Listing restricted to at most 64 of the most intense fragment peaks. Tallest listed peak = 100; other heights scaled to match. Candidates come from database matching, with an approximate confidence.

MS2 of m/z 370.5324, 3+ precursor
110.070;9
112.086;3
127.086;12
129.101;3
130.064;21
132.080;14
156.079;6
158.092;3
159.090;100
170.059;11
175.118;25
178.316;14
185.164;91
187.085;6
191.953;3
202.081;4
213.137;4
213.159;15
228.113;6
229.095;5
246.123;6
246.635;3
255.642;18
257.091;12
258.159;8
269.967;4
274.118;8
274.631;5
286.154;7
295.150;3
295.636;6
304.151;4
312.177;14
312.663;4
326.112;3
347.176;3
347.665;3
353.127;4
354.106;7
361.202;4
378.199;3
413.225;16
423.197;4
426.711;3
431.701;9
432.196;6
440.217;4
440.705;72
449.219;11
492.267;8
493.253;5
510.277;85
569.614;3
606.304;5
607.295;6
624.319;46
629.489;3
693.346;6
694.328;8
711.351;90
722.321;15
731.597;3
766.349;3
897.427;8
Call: LVWSNPTHR - 0.99
Modifications: none; Formula: C50H76N16O13; Neutral mass: 1108.575 Da; Residues whose order the peaks leave open: L1-V2
Fragment matches: imm(H) at 110.070, imm(R-NH3) at 112.086, y1-NH3 at 158.092, imm(W) at 159.090, y1 at 175.118, a2 at 185.164, int(SN) at 202.081, b2 at 213.159, int(WS-CO) at 246.123, y4-H2O++ at 246.635, y4++ at 255.642, int(VW-CO) at 258.159, int(WS) at 274.118, int(VW) at 286.154, y2-NH3 at 295.150, y5-NH3++ at 304.151, y2 at 312.177, y5++ at 312.663, y6-H2O++ at 347.176, y6-NH3++ at 347.665, y3 at 413.225, y7-H2O++ at 440.217, y7-NH3++ at 440.705, y7++ at 449.219, y4-H2O at 492.267, y4-NH3 at 493.253, y4 at 510.277, y5-H2O at 606.304, y5-NH3 at 607.295, y5 at 624.319, y6-H2O at 693.346, y6-NH3 at 694.328, y6 at 711.351, y7 at 897.427

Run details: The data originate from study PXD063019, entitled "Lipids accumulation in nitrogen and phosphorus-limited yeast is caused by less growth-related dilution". Organisms in this study: Yarrowia lipolytica and Rhodotorula toruloides. Sample conditions: strain: IFO0880; material: cells; method: label-free data-dependent acquisition, Orbitrap Fusion Lumos. Cleavage enzyme: trypsin. Fragmentation used: HCD.